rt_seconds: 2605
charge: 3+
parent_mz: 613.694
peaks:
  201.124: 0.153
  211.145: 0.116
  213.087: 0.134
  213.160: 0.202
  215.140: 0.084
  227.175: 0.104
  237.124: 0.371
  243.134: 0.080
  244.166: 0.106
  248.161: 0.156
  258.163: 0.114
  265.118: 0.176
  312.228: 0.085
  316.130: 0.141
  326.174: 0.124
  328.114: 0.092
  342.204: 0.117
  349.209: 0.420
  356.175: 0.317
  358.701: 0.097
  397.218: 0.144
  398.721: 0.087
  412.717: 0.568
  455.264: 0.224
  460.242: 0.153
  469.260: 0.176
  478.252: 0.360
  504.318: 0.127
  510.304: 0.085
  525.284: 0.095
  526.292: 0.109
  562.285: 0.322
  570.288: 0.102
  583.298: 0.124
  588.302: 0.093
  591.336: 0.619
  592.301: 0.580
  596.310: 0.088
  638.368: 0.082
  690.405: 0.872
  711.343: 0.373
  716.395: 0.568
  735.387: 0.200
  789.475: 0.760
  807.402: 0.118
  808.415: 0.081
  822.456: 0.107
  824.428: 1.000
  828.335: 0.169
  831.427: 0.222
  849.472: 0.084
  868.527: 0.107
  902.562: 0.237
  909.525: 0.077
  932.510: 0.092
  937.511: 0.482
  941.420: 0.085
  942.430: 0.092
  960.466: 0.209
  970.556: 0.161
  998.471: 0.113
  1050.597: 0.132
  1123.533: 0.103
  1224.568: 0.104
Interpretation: LPNK[+57.0215]QADILVVIETTK
Match probability: 65%
Runners-up: [+57.0215]-LPNKQADILVVIETTK (prob. 5%); none of these (prob. 30%)
Neutral mass: 1838.060 Da
Explained peaks under the best match: [(824.428, "b7"), (690.405, "y6"), (789.475, "y7"), (591.336, "y5"), (412.717, "b7++"), (937.511, "b8"), (349.209, "y3"), (711.343, "internal PNK[+57.0215]QAD"), (478.252, "y4"), (902.562, "y8"), (213.160, "internal LV"), (469.260, "b8++"), (248.161, "y2"), (460.242, "y4-H2O"), (397.218, "internal PNK[+57.0215]"), (1050.597, "b9"), (807.402, "b7-NH3"), (342.204, "internal DIL"), (211.145, "b2"), (227.175, "internal IL"), (312.228, "internal LVV"), (510.304, "b4"), (215.140, "internal IE-CO"), (638.368, "b5"), (243.134, "internal IE")]

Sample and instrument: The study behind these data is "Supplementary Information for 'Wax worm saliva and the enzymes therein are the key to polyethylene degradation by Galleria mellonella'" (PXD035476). Taxonomy: Galleria mellonella. Conditions of this sample: material: saliva; time: larva; medium: beeswax. The protein sample was treated with trypsin for digestion. Instrument | Q Exactive HF.